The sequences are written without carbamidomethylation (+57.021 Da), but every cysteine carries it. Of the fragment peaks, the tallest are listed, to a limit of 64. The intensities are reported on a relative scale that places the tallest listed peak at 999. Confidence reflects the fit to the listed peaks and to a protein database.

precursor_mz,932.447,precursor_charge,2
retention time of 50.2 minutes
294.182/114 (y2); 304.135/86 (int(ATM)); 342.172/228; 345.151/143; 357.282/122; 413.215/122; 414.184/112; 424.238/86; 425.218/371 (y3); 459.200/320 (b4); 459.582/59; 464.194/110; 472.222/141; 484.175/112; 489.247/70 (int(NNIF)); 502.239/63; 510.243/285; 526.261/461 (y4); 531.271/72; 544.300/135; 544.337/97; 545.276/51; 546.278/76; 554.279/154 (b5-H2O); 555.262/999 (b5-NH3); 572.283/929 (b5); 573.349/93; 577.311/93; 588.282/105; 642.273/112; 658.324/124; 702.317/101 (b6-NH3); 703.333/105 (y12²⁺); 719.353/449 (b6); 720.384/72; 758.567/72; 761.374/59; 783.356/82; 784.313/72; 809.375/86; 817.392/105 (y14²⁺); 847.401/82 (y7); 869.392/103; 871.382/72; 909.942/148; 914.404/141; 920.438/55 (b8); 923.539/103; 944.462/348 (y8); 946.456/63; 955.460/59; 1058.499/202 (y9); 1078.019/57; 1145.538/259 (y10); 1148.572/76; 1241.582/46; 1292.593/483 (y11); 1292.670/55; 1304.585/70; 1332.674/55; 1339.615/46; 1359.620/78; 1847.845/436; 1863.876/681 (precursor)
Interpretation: MVNNIFSNPSYATMFK
Conf.: firm, 99%
Modified residues: none
Formula: C84H126N20O24S2
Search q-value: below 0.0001
Taxon: Caulobacter vibrioides
Cleavage: one end was not made by the enzyme
Order not shown by the fragments: M1-V2, S10-A12, F15-K16

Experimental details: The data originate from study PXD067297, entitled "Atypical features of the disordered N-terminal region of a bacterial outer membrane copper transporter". This one is from Caulobacter vibrioides NA1000. Sample details: strain: NA1000; medium: PYE. Digestion was done with trypsin. Instrument: timsTOF Pro.